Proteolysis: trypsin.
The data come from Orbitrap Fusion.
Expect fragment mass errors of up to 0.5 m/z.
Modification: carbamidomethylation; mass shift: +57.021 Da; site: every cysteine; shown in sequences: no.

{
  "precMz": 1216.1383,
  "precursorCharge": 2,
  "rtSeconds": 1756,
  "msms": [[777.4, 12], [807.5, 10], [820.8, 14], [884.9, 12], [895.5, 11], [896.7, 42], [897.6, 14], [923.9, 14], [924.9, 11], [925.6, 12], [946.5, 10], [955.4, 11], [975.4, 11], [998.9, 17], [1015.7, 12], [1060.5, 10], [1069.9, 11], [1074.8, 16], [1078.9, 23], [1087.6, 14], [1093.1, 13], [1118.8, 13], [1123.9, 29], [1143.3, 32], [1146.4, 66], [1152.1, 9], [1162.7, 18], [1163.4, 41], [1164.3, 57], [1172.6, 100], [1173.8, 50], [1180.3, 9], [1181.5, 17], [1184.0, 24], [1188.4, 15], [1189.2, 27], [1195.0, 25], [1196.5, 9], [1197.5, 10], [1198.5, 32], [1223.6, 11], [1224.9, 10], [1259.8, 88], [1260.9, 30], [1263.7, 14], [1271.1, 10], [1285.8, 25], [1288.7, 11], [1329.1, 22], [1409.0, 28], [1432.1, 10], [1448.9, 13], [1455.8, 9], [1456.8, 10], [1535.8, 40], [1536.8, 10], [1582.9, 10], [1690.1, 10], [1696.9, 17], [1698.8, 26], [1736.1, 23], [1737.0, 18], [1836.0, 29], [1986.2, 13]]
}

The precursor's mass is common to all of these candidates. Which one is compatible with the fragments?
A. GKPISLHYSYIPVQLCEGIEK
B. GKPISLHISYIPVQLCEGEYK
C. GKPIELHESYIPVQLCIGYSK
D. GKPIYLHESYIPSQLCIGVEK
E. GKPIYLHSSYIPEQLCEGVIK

The answer is A. The b and y ion matches total 17 for A, 6 for B, 5 for C, 7 for D and 12 for E.

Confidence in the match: 99%
Explained peaks: [(896.7, "b8"), (897.6, "b8 isotope"), (1078.9, "b19(2+)"), (1123.9, "y19(2+)"), (1143.3, "b20(2+)"), (1146.4, "b10"), (1172.6, "y10"), (1173.8, "y10 isotope"), (1259.8, "b11"), (1260.9, "b11 isotope"), (1285.8, "y11"), (1448.9, "y12"), (1455.8, "b13"), (1456.8, "b13 isotope"), (1535.8, "y13"), (1536.8, "y13 isotope"), (1696.9, "b15"), (1698.8, "y14"), (1836.0, "y15"), (1986.2, "b17")]